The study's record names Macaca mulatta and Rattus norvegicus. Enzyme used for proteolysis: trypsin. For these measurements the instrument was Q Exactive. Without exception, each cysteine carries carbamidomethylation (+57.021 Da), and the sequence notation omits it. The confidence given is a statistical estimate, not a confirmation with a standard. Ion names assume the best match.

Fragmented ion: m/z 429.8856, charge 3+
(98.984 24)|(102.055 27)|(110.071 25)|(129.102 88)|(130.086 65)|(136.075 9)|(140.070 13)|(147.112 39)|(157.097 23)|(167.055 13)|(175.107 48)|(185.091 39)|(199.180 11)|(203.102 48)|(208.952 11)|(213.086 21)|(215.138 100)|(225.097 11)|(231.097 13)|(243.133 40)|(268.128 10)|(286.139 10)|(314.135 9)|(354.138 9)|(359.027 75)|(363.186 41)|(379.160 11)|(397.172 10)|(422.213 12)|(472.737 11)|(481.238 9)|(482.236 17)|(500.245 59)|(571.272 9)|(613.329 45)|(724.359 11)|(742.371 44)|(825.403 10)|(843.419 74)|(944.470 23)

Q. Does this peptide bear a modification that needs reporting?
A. No, none.

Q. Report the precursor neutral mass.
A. Mass (neutral) 1286.635 Da, computed as (m/z − 1.00728) × 3.

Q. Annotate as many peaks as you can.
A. imm E 102.055, imm H 110.071, y1-H2O+ 129.102, y1-NH3+ 130.086, y1+ 147.112, internal-TT-CO 175.107, internal-TT-H2O 185.091, internal-TT 203.102, internal-ET-H2O 213.086, a2+ 215.138, internal-HS 225.097, internal-ET 231.097, b2+ 243.133, internal-HSE 354.138, y3+ 363.186, y7++ 422.213, y8++ 472.737, internal-TEIH 481.238, y4-H2O+ 482.236, y4+ 500.245, b10++ 571.272, y5+ 613.329, y6-H2O+ 724.359, y6+ 742.371, y7-H2O+ 825.403, y7+ 843.419, y8+ 944.470

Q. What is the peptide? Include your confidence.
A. IETTTEIHSEK (confidence 99%)